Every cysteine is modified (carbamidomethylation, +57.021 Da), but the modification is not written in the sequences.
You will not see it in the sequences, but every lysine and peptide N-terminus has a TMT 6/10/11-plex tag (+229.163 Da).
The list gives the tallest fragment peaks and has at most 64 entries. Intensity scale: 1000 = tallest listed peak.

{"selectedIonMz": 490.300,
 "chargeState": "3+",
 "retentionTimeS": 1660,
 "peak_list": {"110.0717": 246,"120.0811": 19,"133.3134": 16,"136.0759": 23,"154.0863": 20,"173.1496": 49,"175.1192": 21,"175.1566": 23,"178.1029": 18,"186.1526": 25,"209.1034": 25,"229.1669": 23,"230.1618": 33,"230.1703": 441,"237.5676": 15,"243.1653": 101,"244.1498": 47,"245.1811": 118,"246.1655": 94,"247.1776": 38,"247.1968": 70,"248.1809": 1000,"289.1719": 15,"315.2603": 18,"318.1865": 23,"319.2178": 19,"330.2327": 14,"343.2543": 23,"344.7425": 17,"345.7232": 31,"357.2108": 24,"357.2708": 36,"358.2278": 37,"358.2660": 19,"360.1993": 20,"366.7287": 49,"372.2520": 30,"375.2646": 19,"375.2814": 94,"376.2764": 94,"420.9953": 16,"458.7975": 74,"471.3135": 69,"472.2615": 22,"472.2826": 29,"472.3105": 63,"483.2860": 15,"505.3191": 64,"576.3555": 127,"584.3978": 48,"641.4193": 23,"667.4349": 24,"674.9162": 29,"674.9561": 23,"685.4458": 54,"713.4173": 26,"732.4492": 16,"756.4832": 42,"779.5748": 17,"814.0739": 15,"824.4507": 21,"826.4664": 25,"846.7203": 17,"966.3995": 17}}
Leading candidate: QLITAHAEK
P(correct): 99%
PTMs: only the fixed ones
Molecular formula: C60[13C]8H115N15[15N]2O18
Calculated mass: 1467.8815 Da
Intensity explained: 34%
Neutral mass: 1467.878 Da
Annotated peaks: 376.2764 is y1, 505.3191 is y2, 576.3555 is y3, 713.4173 is y4, 357.2108 is y4^2, 358.2278 is b1, 471.3135 is b2, 584.3978 is b3, 685.4458 is b4, 756.4832 is b5, 358.2660 is y1-18, 667.4349 is b4-18, 330.2327 is a1, 110.0717 is imm(H), 230.1703 is cleaved tag

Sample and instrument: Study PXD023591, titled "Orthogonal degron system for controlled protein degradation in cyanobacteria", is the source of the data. The biological source of the sample is Synechococcus elongatus PCC 7942 = FACHB-805. Experimental condition: strain: PCC 7942; method: TMT labelling, nanoLC-MS/MS Q Exactive HF-X, HCD DDA; mixed conditions: uninduced, 2 h induced, 4 h induced degron system (3 replicates each). The proteins were cleaved with trypsin.